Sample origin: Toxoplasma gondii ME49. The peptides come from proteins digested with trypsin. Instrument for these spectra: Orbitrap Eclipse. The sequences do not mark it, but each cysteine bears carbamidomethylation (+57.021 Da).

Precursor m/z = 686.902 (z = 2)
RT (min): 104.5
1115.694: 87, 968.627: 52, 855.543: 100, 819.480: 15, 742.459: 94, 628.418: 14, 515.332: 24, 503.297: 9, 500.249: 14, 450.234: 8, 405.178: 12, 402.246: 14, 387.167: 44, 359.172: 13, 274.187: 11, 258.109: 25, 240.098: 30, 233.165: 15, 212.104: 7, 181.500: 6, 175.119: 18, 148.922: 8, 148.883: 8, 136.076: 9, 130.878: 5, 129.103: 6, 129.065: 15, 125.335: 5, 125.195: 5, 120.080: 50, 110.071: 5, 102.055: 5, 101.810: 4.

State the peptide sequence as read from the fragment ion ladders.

Precursor: m/z 686.902; charge: 2+; neutral mass: 1371.789 Da.

y ions, from the C-terminus, starting at water plus a proton (19.018):
y1 175.119: +156.101 = R
y2 274.187: +99.068 = V
y3 402.246: +128.059 = Q
y4 515.332: +113.086 = L/I
y5 628.418: +113.086 = L/I
y6 742.459: +114.041 = N
y7 855.543: +113.084 = L/I
y8 968.627: +113.084 = L/I
y9 1115.694: +147.067 = F
Last y -> MH+ (whole peptide): 257.10 = a gap that may be A + W, or C(+57.02) + P, or E + Q (this step gives no order)

b series, read from the N-terminus, beginning at a proton (1.007):
b2 258.109: +257.102 = a gap that may be A + W, or C(+57.02) + P, or E + Q (this step gives no order)
b3 405.178: +147.069 = F

So far the sequence reads <gap 257.102>FLLNLLQVR, with masses in place of the unread parts. Mass does not tell L from I, so L stands for either.

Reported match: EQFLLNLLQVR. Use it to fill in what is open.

EQ accounts for the 257.102 gap (calc. 257.101).
Total: 1371.787 Da calculated, 1371.789 Da from the precursor.

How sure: secure, 99%
Annotation: 102.055 a1, 120.080 Imm-F, 175.119 y1, 240.098 b2-H2O, 258.109 b2, 274.187 y2, 387.167 b3-H2O, 402.246 y3, 405.178 b3, 500.249 b4-H2O, 515.332 y4, 628.418 y5, 742.459 y6, 855.543 y7, 968.627 y8, 1115.694 y9